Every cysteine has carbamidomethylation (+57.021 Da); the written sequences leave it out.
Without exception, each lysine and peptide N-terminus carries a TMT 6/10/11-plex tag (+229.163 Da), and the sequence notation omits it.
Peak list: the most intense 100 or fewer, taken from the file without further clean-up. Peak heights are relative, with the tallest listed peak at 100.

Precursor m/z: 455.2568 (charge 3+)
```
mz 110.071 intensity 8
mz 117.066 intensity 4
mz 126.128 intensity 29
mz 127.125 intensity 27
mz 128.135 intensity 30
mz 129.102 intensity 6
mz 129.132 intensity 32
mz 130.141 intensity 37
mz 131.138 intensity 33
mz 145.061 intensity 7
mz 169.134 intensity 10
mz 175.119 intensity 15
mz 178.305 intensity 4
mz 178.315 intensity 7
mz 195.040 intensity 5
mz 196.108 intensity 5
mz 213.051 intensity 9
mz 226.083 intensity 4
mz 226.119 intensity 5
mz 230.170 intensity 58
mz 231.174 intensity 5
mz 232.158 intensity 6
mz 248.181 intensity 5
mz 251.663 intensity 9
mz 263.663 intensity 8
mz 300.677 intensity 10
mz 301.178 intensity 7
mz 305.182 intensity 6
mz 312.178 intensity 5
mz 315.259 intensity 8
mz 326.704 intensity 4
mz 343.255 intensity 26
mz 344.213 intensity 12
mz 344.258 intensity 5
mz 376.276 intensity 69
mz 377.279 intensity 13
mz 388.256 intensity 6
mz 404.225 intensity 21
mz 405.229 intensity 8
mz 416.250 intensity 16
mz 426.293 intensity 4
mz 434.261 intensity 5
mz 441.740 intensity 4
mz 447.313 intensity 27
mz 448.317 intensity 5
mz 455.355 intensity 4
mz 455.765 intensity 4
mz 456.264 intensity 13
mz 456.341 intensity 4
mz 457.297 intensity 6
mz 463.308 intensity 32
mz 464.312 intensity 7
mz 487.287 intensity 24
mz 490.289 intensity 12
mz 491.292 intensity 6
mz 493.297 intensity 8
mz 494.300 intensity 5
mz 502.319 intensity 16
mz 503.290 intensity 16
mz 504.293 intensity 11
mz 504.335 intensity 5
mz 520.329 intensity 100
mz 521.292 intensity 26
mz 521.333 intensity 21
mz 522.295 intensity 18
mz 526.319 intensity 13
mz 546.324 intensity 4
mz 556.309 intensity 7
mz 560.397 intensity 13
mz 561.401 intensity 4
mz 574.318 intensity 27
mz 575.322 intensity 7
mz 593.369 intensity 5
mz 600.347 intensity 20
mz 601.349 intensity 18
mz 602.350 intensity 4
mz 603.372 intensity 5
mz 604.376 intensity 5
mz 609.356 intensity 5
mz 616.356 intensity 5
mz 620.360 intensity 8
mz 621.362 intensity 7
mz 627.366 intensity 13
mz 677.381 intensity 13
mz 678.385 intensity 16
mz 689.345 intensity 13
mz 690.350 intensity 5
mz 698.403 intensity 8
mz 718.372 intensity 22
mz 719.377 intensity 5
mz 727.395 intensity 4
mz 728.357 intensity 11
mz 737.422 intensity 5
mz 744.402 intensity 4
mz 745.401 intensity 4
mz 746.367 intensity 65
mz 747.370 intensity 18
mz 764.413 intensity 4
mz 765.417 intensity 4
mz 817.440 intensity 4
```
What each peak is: tag ion (230.170) | reporter (130.141) | reporter (131.138) | reporter (129.132) | reporter (128.135) | reporter (126.128) | reporter (127.125) | b(3) (521.292) | y(3) (404.225) | y(5) (600.347) | b(3) M+1 (522.295) | y(4) (503.290) | b(2)-H2O (416.250) | y(1) (175.119) | b(5) (677.381) | y(4) M+1 (504.293) | y(5)²⁺ (300.677) | y(3) M+1 (405.229) | a(3) (493.297) | b(4) (620.360) | y(5)²⁺ M+1 (301.178) | tag ion M+1 (231.174) | b(2) (434.261) | a(3) M+1 (494.300) | b(6) (764.413) | b(6) M+1 (765.417) | y(7) (744.402)
Candidates, best first:
* FGSVGSPVTQR, 99%
Mods: only the fixed ones
Monoisotopic mass: 1362.7459 Da
Precursor error: +2.0 ppm
Intensity explained: 35%
Bond coverage: 8 of 10
Stretches of unproven order: F1-G2, T9-Q10

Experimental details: organism=Arabidopsis thaliana. Sample details: strain: Col-4; material: seedlings; genotype: wild type; medium: half-strength Murashige and Skoog, 1% sucrose, agar; fraction: 5. Proteins were cut into peptides with trypsin. For these measurements the instrument was Orbitrap Fusion Lumos and fragmentation was done by HCD.